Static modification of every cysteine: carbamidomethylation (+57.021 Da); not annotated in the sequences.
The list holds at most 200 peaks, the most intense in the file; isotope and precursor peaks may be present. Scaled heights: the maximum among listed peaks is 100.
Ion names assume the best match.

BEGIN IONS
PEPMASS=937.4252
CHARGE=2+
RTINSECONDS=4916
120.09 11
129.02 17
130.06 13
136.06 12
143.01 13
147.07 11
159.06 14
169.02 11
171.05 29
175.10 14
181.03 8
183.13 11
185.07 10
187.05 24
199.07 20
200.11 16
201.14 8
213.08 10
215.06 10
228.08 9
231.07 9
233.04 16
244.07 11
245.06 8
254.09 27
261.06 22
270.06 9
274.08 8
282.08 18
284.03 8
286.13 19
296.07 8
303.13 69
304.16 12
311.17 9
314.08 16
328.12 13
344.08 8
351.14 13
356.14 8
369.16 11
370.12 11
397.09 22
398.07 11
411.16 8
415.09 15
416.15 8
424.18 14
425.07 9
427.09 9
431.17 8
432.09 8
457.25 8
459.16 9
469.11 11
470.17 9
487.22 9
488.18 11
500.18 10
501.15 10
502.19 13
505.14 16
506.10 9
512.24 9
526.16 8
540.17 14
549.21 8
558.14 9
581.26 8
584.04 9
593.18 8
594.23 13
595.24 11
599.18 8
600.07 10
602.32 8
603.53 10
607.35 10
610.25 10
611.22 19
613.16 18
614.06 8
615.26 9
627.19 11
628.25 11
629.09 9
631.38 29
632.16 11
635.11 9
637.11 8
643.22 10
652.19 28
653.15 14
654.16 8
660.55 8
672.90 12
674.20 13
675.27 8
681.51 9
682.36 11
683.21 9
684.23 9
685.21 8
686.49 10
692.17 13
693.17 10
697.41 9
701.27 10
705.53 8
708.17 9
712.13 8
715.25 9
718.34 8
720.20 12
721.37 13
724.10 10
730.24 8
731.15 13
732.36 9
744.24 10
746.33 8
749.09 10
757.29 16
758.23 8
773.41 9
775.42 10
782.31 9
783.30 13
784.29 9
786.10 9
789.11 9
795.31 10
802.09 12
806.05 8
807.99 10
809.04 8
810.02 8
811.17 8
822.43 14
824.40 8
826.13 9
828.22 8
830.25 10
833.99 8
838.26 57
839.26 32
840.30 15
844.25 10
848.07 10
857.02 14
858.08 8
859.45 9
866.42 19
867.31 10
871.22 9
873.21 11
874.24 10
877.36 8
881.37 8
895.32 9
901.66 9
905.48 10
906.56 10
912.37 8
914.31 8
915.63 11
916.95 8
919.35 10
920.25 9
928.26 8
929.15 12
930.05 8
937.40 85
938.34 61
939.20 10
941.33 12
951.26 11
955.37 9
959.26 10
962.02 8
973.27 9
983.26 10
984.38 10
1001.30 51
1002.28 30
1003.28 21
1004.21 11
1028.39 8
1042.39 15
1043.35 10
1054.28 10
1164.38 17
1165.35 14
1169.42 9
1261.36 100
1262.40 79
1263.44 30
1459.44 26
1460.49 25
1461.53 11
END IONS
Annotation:
175.10	y1+ +R
303.13	y2+ +Q
505.14	y4+ +SD
652.19	y5+ +F
838.26	y6+ +W
1001.30	y7+ +Y
1164.38	y8+ +Y
1261.36	y9+ +P
1459.44	y11+ +PT
187.05	b2+ +EG
415.09	b4+ +ID
512.24	b5+ +P
613.16	b6+ +T
873.21	b8+ +PY
169.02	b2-H2O+
282.08	b3-H2O+
397.09	b4-H2O+
928.26	precursor-H2O++
120.09	immonium F
136.06	immonium Y
614.06	b6+ isotope
653.15	y5+ isotope
839.26	y6+ isotope
1002.28	y7+ isotope
1165.35	y8+ isotope
1262.40	y9+ isotope
1460.49	y11+ isotope
Assignment: EGIDPTPYYWFSDQR, high
Formula: C87H116N20O27; Error: +2.1 ppm; Order not shown by the fragments: E1-G2, I3-D4, S12-D13

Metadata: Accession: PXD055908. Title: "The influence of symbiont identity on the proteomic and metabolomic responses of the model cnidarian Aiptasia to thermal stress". The sample was prepared from Exaiptasia diaphana. Experimental condition: material: host tissue fraction (symbionts removed). Enzymatic digestion was performed using trypsin. Instrument: Orbitrap Fusion Lumos, HCD. Low-resolution MS/MS; allow 0.5 m/z on fragment masses.